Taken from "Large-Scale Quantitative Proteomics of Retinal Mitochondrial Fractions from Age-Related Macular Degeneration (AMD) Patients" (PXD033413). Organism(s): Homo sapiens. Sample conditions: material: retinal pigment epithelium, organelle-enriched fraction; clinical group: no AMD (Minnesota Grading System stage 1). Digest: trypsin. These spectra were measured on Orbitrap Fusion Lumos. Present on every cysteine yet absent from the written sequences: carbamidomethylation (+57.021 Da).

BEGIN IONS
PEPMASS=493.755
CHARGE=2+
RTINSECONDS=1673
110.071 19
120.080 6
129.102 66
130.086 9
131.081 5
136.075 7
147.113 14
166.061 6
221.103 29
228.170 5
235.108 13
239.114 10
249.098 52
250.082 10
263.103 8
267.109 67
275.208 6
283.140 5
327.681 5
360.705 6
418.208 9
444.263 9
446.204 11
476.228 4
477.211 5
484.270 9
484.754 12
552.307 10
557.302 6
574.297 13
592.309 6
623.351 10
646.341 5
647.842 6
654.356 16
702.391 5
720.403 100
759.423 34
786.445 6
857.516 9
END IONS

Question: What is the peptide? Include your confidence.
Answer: EHPAGGYKK
ID confidence: 0.99

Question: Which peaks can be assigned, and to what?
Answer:
110.071: immonium H
129.102: y1-H2O
130.086: y1-NH3
136.075: immonium Y
147.113: y1
239.114: a2
249.098: b2-H2O
267.109: b2
275.208: y2
283.140: internal PAGG
360.705: y7++
446.204: internal PAGGY
484.754: parent-H2O++
574.297: internal PAGGYK
623.351: y6
720.403: y7

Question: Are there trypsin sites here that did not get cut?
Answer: missed=1; after K8.

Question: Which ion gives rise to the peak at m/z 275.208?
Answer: m/z 275.208 is identified as y2, representing the last 2 residues (KK), charge 1+.